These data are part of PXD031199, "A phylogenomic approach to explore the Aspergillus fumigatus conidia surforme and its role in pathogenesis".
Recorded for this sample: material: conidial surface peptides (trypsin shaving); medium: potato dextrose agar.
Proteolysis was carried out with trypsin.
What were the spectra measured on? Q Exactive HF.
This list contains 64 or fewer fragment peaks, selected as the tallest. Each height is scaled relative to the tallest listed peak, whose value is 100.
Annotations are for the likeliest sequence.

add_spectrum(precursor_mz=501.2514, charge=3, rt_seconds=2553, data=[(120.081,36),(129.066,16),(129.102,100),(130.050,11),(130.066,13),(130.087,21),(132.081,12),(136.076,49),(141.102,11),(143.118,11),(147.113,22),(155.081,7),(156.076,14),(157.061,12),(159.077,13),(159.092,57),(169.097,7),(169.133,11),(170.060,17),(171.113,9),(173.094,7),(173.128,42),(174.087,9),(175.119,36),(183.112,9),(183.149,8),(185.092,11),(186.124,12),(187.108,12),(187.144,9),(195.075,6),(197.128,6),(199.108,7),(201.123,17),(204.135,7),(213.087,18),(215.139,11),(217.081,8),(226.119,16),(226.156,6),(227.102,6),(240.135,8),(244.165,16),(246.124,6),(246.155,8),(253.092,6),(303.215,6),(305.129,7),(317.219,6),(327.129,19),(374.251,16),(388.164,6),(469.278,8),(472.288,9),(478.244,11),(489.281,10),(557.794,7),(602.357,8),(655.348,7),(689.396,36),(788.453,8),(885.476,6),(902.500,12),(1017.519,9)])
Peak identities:
* 159.09 = imm. W
* 175.12 = y1
* 689.40 = y6
* 327.13 = int PDN
* 374.25 = y3
* 902.50 = y8
* 489.28 = y4
* 1017.52 = y9
* 174.09 = a2
* 788.45 = y7
* 246.16 = y2
* 602.36 = y5
* 557.79 = y10^2
* 885.48 = y8-17
* 388.16 = b3
Proposed peptide: NSWPDNVSLDKAR
Certainty: confident, 99%
Alternatives: none close
Calculated monoisotopic mass: 1500.7321 Da
Mass error: +0.2 ppm
Share of listed intensity explained: 26%
Neutral mass: 1500.732 Da
Termini: one end was not made by the enzyme
Order taken from the database: N1-W3